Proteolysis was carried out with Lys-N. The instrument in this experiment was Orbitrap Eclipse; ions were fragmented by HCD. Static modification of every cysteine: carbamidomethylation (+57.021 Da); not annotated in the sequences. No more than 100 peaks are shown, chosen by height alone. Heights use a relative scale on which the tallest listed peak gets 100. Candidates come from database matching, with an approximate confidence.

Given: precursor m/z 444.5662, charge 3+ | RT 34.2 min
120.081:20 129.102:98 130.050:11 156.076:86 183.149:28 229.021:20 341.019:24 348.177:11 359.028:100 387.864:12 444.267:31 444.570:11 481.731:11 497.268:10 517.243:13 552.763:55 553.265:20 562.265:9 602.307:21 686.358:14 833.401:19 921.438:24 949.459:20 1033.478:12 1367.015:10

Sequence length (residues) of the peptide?
The peptide is 11 residues long.

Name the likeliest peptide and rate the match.
1. KVAAEWRSTFH | 99%

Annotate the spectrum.
m/z 120.081: immonium F
m/z 156.076: y1
m/z 481.731: y7^2+
m/z 517.243: y8^2+
m/z 552.763: y9^2+
m/z 553.265: y9^2+ isotope
m/z 602.307: y10^2+
m/z 833.401: y6
m/z 1033.478: y8

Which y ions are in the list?
y1, y6, y7, y8, y9 and y10.